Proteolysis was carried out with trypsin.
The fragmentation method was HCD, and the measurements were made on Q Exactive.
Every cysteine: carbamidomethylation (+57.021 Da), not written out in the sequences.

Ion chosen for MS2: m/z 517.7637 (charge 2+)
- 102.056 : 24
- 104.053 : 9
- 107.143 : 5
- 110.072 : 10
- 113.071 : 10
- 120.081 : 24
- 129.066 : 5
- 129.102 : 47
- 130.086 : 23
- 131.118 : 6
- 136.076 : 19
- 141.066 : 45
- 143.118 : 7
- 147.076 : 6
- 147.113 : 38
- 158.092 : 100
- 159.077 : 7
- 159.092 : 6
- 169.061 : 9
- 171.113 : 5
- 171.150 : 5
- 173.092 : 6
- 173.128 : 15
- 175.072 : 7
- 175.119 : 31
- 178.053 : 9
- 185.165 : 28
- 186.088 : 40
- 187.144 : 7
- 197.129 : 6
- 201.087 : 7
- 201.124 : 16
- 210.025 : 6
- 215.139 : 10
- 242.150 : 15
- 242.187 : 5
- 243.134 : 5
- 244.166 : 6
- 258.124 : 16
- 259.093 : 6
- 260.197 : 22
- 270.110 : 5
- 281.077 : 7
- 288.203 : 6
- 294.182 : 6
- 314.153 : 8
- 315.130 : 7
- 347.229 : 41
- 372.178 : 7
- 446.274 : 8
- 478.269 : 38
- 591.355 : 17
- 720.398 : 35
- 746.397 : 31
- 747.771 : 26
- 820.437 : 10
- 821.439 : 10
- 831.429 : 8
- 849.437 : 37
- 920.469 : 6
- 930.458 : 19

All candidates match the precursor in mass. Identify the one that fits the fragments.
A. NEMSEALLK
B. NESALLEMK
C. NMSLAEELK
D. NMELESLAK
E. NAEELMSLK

Which one? E, NAEELMSLK. Count the b and y ions that match: 3 for A, 2 for B, 3 for C, 2 for D and 10 for E.

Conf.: very high
Peak labels:
158.092 → a2
129.102 → y1-H2O
347.229 → y3
186.088 → b2
478.269 → y4
147.113 → y1
849.437 → y7
720.398 → y6
102.056 → Imm-E
130.086 → y1-NH3
260.197 → y2
591.355 → y5
201.124 → int. SL
173.128 → int. SL-CO
215.139 → int. EL-CO
104.053 → Imm-M
169.061 → b2-NH3
831.429 → y7-H2O
201.087 → int. AE
372.178 → int. EEL
315.130 → b3
173.092 → int. AE-CO
920.469 → y8
259.093 → int. EE
243.134 → int. EL
242.187 → y2-H2O